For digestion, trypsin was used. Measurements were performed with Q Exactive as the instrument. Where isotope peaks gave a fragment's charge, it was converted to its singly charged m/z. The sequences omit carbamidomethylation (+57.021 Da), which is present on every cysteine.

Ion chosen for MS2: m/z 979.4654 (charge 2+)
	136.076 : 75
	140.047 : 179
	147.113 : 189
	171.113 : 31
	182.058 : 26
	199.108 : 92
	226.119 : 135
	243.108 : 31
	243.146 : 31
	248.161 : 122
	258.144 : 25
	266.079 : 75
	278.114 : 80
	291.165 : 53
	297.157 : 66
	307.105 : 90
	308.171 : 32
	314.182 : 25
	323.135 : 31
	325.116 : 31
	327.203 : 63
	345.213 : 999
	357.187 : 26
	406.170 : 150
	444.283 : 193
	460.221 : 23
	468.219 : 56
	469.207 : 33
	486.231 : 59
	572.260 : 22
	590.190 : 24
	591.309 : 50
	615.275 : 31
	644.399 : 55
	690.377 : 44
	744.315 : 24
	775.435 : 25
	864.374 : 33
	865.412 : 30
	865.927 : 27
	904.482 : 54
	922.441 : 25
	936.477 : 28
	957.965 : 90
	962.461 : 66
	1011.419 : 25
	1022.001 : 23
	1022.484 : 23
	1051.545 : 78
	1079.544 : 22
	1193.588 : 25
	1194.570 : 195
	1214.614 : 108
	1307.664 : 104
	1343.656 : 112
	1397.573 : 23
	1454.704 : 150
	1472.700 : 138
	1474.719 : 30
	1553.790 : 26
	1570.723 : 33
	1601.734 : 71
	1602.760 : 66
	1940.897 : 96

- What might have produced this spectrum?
  1. (+43.01)-ANKEEEYFEMTVVPTK	90%

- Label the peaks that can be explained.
  y3+ at 345.213; y4+ at 444.283; y1+ at 147.113; y12+ at 1472.700; y2+ at 248.161; y11+ at 1343.656; y10+ at 1214.614; int PT at 199.108; y9+ at 1051.545; imm. Y at 136.076; y13+ at 1601.734; y3-H2O+ at 327.203; b4+ at 486.231; b4-H2O+ at 468.219; y6+ at 644.399; y8+ at 904.482; b4-NH3+ at 469.207; int PT-CO at 171.113; int NK at 243.146; b5+ at 615.275; b3+ at 357.187; y15++ at 922.441; y7+ at 775.435; int KE at 258.144; b6+ at 744.315; b11-H2O+ at 1397.573

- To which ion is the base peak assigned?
  The peak at m/z 345.213 is the ion y3+, which here means the last 3 residues (PTK), charge 1+.

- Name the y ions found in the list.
  y1, y2, y3, y4, y6, y7, y8, y9, y10, y11, y12, y13 and y15.

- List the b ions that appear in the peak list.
  b3, b4, b5 and b6.

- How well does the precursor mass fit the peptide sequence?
  Error in ppm: +1.2 (calculated m/z 979.4642).